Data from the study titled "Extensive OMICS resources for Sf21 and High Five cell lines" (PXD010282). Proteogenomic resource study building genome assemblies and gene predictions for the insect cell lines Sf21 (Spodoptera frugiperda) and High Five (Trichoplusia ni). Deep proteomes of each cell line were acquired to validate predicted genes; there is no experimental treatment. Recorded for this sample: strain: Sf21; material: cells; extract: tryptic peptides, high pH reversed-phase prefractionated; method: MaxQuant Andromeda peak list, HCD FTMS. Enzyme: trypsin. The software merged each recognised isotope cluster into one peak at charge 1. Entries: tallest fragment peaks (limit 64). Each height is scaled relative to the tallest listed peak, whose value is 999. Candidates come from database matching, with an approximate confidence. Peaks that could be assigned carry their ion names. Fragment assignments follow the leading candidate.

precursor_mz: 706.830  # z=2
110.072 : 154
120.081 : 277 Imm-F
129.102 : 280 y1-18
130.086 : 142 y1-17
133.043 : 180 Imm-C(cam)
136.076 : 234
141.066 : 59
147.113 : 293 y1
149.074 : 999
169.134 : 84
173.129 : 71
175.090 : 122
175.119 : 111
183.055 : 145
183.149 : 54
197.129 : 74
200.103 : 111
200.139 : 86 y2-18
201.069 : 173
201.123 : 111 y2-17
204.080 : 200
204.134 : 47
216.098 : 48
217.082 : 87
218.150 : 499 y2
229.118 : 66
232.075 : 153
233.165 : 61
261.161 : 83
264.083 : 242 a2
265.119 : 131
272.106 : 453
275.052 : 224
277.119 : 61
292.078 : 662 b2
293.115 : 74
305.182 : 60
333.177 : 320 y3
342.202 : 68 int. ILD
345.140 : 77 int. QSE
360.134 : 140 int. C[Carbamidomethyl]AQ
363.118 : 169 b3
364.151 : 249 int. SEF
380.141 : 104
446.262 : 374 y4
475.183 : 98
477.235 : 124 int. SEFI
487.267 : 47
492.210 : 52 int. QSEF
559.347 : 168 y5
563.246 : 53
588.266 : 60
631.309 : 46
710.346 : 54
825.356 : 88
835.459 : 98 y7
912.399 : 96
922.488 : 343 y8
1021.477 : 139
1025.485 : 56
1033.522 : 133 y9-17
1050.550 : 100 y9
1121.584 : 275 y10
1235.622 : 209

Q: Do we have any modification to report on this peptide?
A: Yes, the peptide bears carbamidomethylation on C2.

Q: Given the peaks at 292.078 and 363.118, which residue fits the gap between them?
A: A residue mass of 71.037, that of alanine (A), matches the observed gap of 71.040.

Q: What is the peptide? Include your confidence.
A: MC[Carbamidomethyl]AQSEFILDAK
Posterior probability: 99%
Runners-up: none